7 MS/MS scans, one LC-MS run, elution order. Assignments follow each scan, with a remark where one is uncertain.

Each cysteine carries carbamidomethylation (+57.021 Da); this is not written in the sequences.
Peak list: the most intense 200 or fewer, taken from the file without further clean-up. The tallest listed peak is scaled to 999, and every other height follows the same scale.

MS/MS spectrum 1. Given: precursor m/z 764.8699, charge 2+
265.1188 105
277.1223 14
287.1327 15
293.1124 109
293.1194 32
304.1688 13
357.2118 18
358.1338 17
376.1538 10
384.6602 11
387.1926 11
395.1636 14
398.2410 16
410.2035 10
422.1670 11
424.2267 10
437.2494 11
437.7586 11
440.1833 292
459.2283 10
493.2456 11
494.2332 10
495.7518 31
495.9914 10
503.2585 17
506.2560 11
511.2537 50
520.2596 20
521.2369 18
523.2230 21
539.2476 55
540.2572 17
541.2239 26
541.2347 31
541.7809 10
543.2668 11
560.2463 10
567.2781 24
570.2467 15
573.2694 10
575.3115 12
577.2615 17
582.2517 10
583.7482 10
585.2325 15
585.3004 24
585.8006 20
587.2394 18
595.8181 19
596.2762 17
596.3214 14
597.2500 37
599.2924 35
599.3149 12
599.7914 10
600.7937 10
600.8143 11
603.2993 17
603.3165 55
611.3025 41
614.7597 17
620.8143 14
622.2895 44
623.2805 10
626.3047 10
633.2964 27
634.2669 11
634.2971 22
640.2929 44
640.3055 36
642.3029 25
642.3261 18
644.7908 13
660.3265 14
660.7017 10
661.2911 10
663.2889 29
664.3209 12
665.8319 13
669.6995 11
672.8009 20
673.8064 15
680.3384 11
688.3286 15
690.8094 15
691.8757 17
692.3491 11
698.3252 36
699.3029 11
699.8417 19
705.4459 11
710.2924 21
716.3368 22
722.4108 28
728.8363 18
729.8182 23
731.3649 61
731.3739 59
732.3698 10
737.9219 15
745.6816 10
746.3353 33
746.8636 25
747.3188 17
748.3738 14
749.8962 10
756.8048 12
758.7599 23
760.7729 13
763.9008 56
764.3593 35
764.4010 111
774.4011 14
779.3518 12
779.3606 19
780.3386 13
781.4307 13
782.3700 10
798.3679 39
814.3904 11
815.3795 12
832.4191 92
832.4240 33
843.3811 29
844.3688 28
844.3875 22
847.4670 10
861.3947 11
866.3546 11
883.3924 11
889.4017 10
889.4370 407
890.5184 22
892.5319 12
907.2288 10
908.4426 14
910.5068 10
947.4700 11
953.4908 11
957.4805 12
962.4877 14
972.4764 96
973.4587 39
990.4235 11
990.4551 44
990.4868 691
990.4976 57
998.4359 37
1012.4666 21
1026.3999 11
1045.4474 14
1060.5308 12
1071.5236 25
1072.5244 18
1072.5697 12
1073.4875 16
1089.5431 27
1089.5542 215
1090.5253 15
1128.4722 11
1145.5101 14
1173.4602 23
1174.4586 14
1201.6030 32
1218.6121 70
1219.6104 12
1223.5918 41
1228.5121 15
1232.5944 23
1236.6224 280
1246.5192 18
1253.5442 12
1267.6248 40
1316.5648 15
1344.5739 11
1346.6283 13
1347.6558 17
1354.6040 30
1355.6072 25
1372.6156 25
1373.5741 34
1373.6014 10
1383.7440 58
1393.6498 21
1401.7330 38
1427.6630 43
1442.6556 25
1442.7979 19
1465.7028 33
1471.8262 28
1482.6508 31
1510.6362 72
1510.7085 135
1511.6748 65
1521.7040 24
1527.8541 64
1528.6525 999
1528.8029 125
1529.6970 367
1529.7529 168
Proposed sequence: YEFVTGTQNDQVK
Posterior probability: 99%
PTMs: none | Order not fixed by the main ion series: Y1-E2, N9-K13
Peak labels:
a2+	265.1188
internal-GTQ	287.1327
b2+	293.1124
y3-NH3+	357.2118
internal-QND	358.1338
b3-H2O+	422.1670
b3+	440.1833
y9++	495.7518
a4+	511.2537
b4-H2O+	521.2369
b4+	539.2476
y5-H2O+	585.3004
y5+	603.3165
b5-H2O+	622.2895
b5+	640.2929
y6+	731.3649
y6+ 13C	732.3698
b7+	798.3679
y7-H2O+	814.3904
y7-NH3+	815.3795
y7+	832.4191
y8+	889.4370
y9-H2O+	972.4764
y9-NH3+	973.4587
y9+	990.4868
y10-H2O+	1071.5236
y10-H2O+ 13C	1072.5244
y10+	1089.5542
y11-H2O+	1218.6121
y11-H2O+ 13C	1219.6104
y11+	1236.6224
y12-H2O+	1347.6558

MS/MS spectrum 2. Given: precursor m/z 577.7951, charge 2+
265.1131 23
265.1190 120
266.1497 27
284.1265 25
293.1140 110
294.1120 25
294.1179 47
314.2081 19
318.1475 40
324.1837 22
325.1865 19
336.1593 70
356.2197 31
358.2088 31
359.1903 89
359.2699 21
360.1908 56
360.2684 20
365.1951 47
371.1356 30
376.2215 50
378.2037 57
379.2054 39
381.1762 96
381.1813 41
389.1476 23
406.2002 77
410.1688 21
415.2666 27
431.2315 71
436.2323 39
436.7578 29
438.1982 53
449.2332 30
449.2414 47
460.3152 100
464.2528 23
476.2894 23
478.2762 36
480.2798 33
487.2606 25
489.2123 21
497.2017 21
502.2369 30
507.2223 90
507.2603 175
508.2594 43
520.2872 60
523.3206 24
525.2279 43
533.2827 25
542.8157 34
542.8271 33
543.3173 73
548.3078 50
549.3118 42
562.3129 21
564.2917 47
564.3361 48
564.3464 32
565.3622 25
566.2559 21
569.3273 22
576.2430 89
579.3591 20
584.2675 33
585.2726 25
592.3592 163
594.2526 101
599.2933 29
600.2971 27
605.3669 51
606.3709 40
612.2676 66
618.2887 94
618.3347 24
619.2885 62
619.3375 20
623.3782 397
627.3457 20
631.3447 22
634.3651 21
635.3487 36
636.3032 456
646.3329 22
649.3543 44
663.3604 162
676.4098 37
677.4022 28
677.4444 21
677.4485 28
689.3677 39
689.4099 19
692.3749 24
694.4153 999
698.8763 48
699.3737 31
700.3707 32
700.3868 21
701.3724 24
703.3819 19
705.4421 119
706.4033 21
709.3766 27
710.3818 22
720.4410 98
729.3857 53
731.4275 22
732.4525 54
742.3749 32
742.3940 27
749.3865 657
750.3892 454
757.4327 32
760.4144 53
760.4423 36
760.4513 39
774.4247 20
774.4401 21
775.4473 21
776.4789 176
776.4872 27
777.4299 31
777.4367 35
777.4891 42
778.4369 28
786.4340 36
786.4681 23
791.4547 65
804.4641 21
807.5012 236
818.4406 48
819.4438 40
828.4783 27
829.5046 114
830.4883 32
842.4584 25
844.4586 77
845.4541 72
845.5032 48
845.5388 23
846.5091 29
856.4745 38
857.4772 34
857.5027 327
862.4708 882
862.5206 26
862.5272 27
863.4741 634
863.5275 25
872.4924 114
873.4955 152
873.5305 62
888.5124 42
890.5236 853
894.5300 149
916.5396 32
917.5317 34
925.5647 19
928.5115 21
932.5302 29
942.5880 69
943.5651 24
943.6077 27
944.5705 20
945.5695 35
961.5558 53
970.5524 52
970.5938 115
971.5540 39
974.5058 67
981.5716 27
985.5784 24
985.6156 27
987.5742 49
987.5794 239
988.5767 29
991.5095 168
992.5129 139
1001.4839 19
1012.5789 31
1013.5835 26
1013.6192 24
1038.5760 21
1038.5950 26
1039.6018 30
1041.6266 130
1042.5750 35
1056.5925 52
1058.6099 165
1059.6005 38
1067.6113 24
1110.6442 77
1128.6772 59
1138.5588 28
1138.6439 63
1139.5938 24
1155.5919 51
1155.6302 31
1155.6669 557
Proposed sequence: YELLEMQTK
Posterior probability: 99%
PTMs: none | Order not fixed by the main ion series: Q7-K9
Peak labels:
a2+	265.1190
b2+	293.1140
b2+ 13C	294.1179
internal-ELL	356.2197
y3-H2O+	358.2088
y3-NH3+	359.1903
y3+	376.2215
a3+	378.2037
internal-EMQ	389.1476
b3+	406.2002
y8-H2O++	487.2606
internal-LEMQ	502.2369
y4+	507.2603
y4+ 13C	508.2594
y5-H2O+	618.2887
y5-H2O+ 13C	619.2885
y5+	636.3032
y6+	749.3865
y6+ 13C	750.3892
y7-H2O+	844.4586
y7+	862.4708
y7+ 13C	863.4741
y8+	991.5095
y8+ 13C	992.5129
Likely co-fragmented peptide: VKVQHIANPPADGSSIAYTLVK, 4+, precursor 577.83. Ions: y4+ 460.3152, b5+ 592.3592, y5+ 623.3782, y6+ 694.4153, b6+ 705.4421, b7+ 776.4789, y7+ 807.5012, b8+ 890.5236, y8+ 894.5300, b9+ 987.5742, b11+ 1155.6669

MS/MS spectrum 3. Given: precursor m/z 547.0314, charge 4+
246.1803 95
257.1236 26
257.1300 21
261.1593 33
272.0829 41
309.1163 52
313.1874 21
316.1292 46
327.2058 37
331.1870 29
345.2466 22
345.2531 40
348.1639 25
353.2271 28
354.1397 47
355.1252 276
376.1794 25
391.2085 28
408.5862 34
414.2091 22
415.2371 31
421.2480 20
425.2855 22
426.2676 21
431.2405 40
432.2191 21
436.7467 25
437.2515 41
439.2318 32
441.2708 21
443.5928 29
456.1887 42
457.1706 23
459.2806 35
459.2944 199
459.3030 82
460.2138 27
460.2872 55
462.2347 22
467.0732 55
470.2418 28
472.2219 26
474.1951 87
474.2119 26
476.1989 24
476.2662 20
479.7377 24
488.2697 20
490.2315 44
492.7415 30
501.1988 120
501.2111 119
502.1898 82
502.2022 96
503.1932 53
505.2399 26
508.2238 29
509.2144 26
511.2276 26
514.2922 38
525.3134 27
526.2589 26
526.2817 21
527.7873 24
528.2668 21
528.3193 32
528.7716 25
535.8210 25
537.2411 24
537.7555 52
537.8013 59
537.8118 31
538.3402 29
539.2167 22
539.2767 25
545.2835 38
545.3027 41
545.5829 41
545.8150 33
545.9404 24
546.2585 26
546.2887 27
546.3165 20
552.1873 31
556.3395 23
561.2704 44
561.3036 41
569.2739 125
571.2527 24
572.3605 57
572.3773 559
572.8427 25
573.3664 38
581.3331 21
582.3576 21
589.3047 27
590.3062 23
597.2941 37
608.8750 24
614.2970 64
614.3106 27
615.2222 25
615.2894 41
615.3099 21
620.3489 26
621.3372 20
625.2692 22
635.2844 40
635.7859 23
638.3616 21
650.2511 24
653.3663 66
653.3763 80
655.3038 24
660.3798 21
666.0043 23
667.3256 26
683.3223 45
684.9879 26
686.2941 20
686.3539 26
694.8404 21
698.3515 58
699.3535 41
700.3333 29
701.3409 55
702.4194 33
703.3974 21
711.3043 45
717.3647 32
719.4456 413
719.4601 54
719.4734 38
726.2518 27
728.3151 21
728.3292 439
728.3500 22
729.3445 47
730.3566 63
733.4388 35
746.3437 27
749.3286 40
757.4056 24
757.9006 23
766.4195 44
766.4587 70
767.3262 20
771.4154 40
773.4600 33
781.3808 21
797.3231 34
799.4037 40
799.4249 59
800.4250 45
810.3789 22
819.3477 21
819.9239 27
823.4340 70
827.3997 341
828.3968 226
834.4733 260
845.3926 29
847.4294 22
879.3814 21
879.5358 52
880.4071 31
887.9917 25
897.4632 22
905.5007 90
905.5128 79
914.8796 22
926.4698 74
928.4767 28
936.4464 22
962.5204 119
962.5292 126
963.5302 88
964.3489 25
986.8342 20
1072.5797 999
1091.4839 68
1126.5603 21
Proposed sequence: MGFVNKM(ox)DRQGADFLNVVK
Posterior probability: 55%
Alternative assignments: M(ox)GFVNKMDRQGADFLNVVK 35%
Peak labels (first sequence):
y2+	246.1803
internal-QGA	257.1236
internal-NVV	313.1874
internal-LNV	327.2058
y3+	345.2531
y4+	459.2944
internal-DFLN	490.2315
y5+	572.3773
b16+++	614.2970
y6-NH3+	702.4194
y6+	719.4456
y7+	834.4733
y8+	905.5128
y9+	962.5292
y9+ 13C	963.5302
y10-H2O+	1072.5797

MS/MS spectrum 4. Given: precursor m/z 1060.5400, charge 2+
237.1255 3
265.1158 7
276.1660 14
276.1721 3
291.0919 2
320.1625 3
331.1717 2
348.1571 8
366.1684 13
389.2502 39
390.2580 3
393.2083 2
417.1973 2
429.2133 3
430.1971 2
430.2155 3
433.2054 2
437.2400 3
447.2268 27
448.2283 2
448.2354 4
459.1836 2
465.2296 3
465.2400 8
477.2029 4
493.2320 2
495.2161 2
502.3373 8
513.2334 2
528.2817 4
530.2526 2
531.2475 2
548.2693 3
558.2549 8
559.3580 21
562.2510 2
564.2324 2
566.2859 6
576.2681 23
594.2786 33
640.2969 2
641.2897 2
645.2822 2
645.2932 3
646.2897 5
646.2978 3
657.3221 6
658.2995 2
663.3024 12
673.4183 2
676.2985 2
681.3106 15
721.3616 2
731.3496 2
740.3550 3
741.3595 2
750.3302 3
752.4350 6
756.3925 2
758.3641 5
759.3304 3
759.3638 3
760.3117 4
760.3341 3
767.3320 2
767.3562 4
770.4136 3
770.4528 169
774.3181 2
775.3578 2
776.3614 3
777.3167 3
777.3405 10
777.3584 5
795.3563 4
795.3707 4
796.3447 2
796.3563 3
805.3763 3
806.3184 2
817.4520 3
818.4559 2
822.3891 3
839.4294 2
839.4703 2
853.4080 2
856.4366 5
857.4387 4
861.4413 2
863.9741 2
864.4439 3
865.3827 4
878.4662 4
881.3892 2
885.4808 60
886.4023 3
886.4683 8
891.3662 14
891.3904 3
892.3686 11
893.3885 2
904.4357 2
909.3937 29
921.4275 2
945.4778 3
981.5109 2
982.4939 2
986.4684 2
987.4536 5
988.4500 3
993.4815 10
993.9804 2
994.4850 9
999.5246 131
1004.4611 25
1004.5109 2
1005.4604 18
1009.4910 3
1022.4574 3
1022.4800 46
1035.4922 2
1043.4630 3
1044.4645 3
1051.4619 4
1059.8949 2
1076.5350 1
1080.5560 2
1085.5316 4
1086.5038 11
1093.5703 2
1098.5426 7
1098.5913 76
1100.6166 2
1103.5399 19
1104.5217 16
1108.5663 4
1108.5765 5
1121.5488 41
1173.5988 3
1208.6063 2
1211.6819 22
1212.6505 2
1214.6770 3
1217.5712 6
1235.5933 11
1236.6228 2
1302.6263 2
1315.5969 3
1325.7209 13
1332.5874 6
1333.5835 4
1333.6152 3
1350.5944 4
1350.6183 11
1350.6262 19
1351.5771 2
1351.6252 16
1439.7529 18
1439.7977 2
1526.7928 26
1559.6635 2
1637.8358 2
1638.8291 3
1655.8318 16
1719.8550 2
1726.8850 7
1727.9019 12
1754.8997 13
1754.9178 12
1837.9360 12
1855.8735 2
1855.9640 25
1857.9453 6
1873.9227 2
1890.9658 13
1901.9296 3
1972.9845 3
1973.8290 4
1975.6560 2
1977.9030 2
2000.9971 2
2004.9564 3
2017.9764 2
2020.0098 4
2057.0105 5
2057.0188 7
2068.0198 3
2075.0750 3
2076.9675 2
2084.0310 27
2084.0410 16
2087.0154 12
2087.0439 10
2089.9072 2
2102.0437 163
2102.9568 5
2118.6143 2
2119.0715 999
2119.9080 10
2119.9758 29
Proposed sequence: TYTVESNNLVNDPNGLITR
Posterior probability: 99%
PTMs: none | Order not fixed by the main ion series: T1-Y2, P13-N14, T18-R19
Peak labels:
a2+	237.1255
b2+	265.1158
y2+	276.1660
b3-H2O+	348.1571
b3+	366.1684
y3+	389.2502
internal-TVES	417.1973
internal-SNNL	429.2133
internal-VESN	430.1971
a4+	437.2400
b4-H2O+	447.2268
b4-H2O+ 13C	448.2283
b4+	465.2400
internal-YTVE	493.2320
y4+	502.3373
y5+	559.3580
a5+	566.2859
b5-H2O+	576.2681
b5+	594.2786
b6-H2O+	663.3024
b6+	681.3106
y7-H2O+	752.4350
a7+	767.3562
y7+	770.4528
b7-H2O+	777.3405
b7+	795.3563
b7+ 13C	796.3563
y8+	885.4808
b8-H2O+	891.3904
b8+	909.3937
y9-H2O+	981.5109
y9-NH3+	982.4939
a9+	994.4850
y9+	999.5246
b9-H2O+	1004.4611
b9-H2O+ 13C	1005.4604
b9+	1022.4800
y10+	1098.5913
b10-H2O+	1103.5399
b10-NH3+	1104.5217
b10+	1121.5488
y11+	1211.6819
b11-H2O+	1217.5712
b11+	1235.5933
y12+	1325.7209
b12+	1350.6183
b12+ 13C	1351.6252
y13+	1439.7529
y14+	1526.7928
y15-H2O+	1637.8358
y15-H2O+ 13C	1638.8291
y15+	1655.8318
y16+	1754.8997
y17-H2O+	1837.9360
y17+	1855.9640
y18-H2O+	2000.9971

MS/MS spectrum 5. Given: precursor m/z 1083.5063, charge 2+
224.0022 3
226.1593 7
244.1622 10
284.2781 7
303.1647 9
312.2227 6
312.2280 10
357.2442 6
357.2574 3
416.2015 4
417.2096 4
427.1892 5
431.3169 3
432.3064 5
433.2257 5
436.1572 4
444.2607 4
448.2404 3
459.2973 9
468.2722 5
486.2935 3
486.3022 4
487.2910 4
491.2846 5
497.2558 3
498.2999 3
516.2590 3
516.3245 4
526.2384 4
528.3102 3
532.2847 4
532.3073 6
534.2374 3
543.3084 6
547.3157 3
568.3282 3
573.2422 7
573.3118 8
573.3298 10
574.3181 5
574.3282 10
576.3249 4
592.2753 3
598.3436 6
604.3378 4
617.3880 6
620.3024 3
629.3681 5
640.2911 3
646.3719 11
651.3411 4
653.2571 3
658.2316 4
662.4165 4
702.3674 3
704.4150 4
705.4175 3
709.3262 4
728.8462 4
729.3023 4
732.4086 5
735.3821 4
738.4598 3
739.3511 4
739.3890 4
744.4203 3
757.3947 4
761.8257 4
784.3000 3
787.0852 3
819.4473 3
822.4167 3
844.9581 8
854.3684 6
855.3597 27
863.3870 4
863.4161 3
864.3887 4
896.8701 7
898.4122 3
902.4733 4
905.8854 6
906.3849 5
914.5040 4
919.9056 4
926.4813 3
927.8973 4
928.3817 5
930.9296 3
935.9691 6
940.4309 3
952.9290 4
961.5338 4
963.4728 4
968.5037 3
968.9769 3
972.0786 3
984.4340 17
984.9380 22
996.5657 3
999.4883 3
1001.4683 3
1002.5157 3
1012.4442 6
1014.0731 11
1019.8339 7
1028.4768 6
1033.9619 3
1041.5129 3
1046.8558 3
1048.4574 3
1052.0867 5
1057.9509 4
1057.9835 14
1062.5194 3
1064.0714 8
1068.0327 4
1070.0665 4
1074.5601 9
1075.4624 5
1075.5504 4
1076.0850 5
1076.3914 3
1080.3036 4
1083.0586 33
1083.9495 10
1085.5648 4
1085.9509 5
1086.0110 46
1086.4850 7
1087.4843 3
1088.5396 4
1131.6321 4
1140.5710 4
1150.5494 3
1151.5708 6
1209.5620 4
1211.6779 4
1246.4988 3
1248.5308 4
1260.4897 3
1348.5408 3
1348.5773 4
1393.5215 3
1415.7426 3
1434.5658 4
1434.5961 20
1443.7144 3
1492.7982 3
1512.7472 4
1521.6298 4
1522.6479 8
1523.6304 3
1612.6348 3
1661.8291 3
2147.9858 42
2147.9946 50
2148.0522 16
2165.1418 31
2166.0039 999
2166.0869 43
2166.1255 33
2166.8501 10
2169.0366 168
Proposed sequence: VVIFWSSTCSHCESELPK
Posterior probability: 60%
Peak labels:
y2+	244.1622
b3+	312.2280
y3+	357.2442
b4+	459.2973
y4+	486.2935
y5+	573.3298
y6+	702.3674
a6+	704.4150
a6+ 13C	705.4175
b6+	732.4086
b7+	819.4473
y14++	854.3684
b8-H2O+	902.4733
y15++	927.8973
b16-H2O++	952.9290
y16++	984.4340
y16++ 13C	984.9380
y17++	1033.9619
b9-H2O+	1062.5194
y9+	1086.4850
y9+ 13C	1087.4843
y10+	1246.4988
y12+	1434.5961
y13+	1521.6298
p+	2166.0039

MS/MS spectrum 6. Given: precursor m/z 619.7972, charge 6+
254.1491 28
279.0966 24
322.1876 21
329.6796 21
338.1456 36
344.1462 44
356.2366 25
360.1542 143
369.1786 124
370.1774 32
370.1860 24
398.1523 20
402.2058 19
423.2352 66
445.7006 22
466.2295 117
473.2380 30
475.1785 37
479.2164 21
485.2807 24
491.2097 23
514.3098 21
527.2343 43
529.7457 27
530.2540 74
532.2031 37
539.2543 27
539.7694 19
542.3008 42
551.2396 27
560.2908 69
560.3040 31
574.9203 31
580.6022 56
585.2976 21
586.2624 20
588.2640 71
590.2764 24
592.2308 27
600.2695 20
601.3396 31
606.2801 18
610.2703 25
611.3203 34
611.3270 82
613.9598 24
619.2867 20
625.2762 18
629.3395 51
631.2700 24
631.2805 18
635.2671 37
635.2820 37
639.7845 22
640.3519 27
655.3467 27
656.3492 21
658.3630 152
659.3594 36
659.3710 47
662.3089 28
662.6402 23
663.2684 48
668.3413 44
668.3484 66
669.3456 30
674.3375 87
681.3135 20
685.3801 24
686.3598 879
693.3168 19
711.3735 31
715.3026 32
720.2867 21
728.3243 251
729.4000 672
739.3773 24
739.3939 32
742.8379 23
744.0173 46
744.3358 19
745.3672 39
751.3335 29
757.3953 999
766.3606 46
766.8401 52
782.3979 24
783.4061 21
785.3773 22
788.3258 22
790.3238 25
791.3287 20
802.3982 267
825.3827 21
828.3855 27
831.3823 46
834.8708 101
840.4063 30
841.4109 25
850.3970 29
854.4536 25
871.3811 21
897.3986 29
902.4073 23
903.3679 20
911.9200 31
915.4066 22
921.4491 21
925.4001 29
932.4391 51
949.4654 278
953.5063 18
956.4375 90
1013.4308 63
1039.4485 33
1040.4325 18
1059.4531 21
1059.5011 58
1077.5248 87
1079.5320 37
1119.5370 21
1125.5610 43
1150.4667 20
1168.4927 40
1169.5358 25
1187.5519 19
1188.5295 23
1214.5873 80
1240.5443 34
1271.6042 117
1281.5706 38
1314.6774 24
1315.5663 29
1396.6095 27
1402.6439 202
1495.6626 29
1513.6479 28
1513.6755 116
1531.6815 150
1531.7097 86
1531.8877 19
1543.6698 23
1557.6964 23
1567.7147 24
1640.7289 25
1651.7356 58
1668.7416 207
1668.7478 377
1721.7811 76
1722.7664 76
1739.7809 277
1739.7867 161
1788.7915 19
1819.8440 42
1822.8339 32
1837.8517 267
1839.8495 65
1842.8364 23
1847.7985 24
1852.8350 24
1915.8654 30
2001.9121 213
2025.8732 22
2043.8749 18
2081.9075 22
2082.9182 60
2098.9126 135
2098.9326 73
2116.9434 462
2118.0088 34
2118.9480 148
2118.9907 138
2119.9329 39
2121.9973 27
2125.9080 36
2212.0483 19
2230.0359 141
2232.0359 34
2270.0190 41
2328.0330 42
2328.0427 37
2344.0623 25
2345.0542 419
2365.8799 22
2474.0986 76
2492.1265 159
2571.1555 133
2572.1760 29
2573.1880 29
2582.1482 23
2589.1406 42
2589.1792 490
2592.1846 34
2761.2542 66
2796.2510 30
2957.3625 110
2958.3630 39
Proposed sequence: ARGVTGSGAPVGDPFDIDYVAHEMGHQFGANHTFR
Posterior probability: 98%
PTMs: none | Order not fixed by the main ion series: A1-T5, G12-D13, Y19-V20, F34-R35
Peak labels:
internal-PVG	254.1491
internal-DY	279.0966
y2+	322.1876
internal-AHE	338.1456
internal-DID	344.1462
internal-DPF	360.1542
internal-PVGD	369.1786
internal-HEM	398.1523
y3+	423.2352
y8-H2O++	466.2295
internal-PFDI	473.2380
b5+	485.2807
a6+	514.3098
y9-H2O++	530.2540
b6+	542.3008
y4+	560.2908
y15+++	580.6022
internal-PFDID	588.2640
a7+	601.3396
b7-H2O+	611.3270
b7+	629.3395
a8+	658.3630
a8+ 13C	659.3710
b8-H2O+	668.3484
b8-H2O+ 13C	669.3456
y5+	674.3375
b8+	686.3598
y12-NH3++	693.3168
a9+	729.4000
b9-H2O+	739.3939
y19+++	744.0173
y6+	745.3672
internal-PFDIDY	751.3335
b9+	757.3953
y7-NH3+	785.3773
y7+	802.3982
y21+++	831.3823
y14++	834.8708
b10+	854.4536
y8-NH3+	932.4391
y8+	949.4654
b11+	953.5063
y9-H2O+	1059.5011
y9+	1077.5248
b13+	1125.5610
y10+	1214.5873
y11+	1271.6042
y12+	1402.6439
y13-H2O+	1513.6755
y13+	1531.6815
y14-NH3+	1651.7356
y14+	1668.7478
y15-H2O+	1721.7811
y15+	1739.7809
y17+	2001.9121
y18-H2O+	2098.9326
y18+	2116.9434
y19-H2O+	2212.0483
y19+	2230.0359
y20-NH3+	2328.0330
y20+	2345.0542
y21-H2O+	2474.0986
y21+	2492.1265
y22-H2O+	2571.1555
y22-H2O+ 13C	2572.1760
y22-H2O+ 13C2	2573.1880
y22+	2589.1792
y24+	2761.2542
y26+	2957.3625
y26+ 13C	2958.3630

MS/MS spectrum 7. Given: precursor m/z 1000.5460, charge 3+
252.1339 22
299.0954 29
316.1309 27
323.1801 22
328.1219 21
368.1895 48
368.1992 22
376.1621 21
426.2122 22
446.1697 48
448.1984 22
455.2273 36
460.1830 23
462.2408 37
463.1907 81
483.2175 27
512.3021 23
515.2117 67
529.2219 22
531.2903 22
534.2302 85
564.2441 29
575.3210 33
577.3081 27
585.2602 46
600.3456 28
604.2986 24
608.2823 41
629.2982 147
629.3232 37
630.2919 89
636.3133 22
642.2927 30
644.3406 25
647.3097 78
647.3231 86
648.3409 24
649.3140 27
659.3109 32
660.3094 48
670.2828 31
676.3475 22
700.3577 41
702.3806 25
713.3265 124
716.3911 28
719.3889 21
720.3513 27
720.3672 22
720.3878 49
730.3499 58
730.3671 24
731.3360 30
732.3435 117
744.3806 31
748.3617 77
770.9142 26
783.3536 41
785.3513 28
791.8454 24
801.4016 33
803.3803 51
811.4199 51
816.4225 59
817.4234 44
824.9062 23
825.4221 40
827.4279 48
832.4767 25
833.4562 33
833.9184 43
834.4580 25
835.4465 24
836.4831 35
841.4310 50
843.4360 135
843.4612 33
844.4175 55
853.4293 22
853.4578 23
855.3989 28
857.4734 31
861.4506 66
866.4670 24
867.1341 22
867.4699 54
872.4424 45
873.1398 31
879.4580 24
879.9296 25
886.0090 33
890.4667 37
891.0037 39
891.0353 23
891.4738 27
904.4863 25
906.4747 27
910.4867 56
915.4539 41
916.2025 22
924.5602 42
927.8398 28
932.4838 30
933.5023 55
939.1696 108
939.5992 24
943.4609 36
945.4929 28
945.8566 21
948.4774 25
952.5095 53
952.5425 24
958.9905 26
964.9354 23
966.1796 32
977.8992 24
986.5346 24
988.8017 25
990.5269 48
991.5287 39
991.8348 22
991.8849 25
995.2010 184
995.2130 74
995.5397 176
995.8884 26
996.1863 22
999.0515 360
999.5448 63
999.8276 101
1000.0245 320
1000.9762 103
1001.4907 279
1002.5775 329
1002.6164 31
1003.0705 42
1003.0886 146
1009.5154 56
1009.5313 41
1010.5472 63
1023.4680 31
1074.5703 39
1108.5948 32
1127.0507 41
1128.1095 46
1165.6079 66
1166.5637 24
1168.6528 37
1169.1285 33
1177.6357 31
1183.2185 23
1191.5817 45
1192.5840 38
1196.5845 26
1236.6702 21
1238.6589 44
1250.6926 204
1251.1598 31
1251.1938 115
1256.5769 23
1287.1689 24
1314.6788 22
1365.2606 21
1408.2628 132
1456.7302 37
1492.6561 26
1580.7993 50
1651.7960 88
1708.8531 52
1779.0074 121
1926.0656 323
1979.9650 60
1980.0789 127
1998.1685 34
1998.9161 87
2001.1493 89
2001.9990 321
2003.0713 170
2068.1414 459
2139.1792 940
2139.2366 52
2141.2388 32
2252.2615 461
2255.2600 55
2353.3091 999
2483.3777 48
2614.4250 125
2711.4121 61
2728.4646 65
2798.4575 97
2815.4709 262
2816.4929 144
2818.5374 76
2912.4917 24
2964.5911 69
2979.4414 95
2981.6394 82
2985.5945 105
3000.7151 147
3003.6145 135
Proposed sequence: AISNNFTIAAAFGNVHGVYKPGNVVLTPK
Posterior probability: 90%
PTMs: none | Order not fixed by the main ion series: A1-I2, G13-K20, P21-K29
Peak labels:
internal-NNF	376.1621
b5-NH3+	483.2175
b6-NH3+	630.2919
b6+	647.3231
a7+	720.3672
b7-H2O+	730.3499
b7-NH3+	731.3360
b7+	748.3617
a8+	833.4562
a8+ 13C	834.4580
b8-NH3+	844.4175
b8+	861.4506
a9+	904.4863
b9-NH3+	915.4539
y9+	924.5602
b9+	932.4838
y27+++	939.1696
b11+	1074.5703
y23-NH3++	1168.6528
y24++	1250.6926
y24++ 13C	1251.1938
y27++	1408.2628
y17+	1779.0074
y18+	1926.0656
y19-NH3+	1980.0789
y20+	2068.1414
y21+	2139.1792
y22+	2252.2615
y23+	2353.3091
y25+	2614.4250
y26+	2728.4646
y27-NH3+	2798.4575
Likely co-fragmented peptide: LLVSEGYAGVGVYNLSTGAK, 2+, precursor 999.53. Ions: b9+ 890.4667, y9+ 952.5095, y10+ 1009.5313, y13+ 1236.6702

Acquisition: Species of origin: Chryseobacterium nematophagum. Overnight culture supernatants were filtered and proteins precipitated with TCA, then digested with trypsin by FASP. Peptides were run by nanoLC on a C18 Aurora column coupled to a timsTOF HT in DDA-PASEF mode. The sample: material: culture supernatant (secreted proteins); genotype: wild type; time: overnight culture; extract: TCA precipitation. Protease used: trypsin. Acquired on timsTOF HT.